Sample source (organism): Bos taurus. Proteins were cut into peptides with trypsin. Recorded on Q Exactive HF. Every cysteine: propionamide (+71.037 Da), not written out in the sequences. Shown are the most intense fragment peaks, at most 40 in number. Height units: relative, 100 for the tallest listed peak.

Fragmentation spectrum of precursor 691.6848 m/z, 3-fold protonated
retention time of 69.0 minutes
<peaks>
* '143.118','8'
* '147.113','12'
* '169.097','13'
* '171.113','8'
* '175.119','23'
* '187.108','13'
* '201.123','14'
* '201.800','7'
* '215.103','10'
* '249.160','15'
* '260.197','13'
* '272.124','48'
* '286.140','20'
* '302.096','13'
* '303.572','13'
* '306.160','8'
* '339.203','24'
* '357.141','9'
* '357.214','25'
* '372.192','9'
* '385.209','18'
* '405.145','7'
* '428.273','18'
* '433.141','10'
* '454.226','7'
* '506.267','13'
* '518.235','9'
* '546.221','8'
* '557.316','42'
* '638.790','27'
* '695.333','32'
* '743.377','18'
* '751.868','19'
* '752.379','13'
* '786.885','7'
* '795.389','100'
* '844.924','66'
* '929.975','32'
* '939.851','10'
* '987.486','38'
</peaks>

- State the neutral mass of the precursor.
  The expression (m/z − 1.00728) × 3 evaluates to 2072.033 Da.

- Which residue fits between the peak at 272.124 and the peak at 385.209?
  A difference of 113.085 is observed; it matches leucine or isoleucine (L/I), residue mass 113.084.

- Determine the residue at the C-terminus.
  Arginine, written R.

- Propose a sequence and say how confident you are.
  VDGLVSLLTTSEDADEPRR
Posterior probability: 99%
Also possible: -

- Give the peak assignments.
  {"GL-CO internal": 143.118, "GL internal": 171.113, "y_1": 175.119, "a_2": 187.108, "SL internal": 201.123, "b_2": 215.103, "b_3": 272.124, "DGL internal": 286.140, "DAD internal": 302.096, "a_4": 357.214, "y_6++": 372.192, "b_4": 385.209, "y_3": 428.273, "y_4": 557.316, "y_11++": 638.790, "y_12++": 695.333, "y_6": 743.377, "y_13++": 751.868, "y_14-NH3++": 786.885, "y_14++": 795.389, "y_15++": 844.924, "y_17++": 929.975, "y_18++": 987.486}

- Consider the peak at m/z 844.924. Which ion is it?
  Identity of m/z 844.924: y_15++ - the last 15 residues (VSLLTTSEDADEPRR), charge 2+.

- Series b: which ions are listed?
  b2, b3 and b4.

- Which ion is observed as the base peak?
  Ion y_14++ is the peak at m/z 795.389: the last 14 residues (SLLTTSEDADEPRR), charge 2+.

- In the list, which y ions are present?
  y1, y3, y4, y6, y11, y12, y13, y14, y15, y17 and y18.